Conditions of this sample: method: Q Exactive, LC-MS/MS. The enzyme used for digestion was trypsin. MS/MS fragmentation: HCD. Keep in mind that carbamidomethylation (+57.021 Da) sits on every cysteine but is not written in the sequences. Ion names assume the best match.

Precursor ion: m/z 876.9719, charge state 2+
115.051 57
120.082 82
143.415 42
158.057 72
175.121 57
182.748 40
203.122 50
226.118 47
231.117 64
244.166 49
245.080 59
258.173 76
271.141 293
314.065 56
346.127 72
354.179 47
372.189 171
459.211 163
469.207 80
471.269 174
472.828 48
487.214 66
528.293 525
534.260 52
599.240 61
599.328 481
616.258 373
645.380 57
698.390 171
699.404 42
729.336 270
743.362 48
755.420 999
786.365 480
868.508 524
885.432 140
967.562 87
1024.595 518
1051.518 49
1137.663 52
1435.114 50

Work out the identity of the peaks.
- 175.121: y1 +R
- 471.269: y4 +PQA
- 528.293: y5 +G
- 599.328: y6 +A
- 698.390: y7 +V
- 755.420: y8 +G
- 868.508: y9 +L
- 967.562: y10 +V
- 1024.595: y11 +G
- 1137.663: y12 +L
- 158.057: b1 +(carb)-N
- 271.141: b2 +I
- 372.189: b3 +T
- 487.214: b4 +D
- 616.258: b5 +E
- 729.336: b6 +L
- 786.365: b7 +G
- 885.432: b8 +V
- 354.179: b3-H2O
- 469.207: b4-H2O
- 599.240: b5-NH3
- 226.118: internal PQ
- 245.080: internal DE
- 346.127: internal TDE
- 459.211: internal ITDE

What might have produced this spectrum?
- (carb)-NITDELGVLGVAGPQAR - 99%

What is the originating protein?
Dimethylglycine dehydrogenase, mitochondrial (DMGDH, Q9UI17), residues 622 to 638.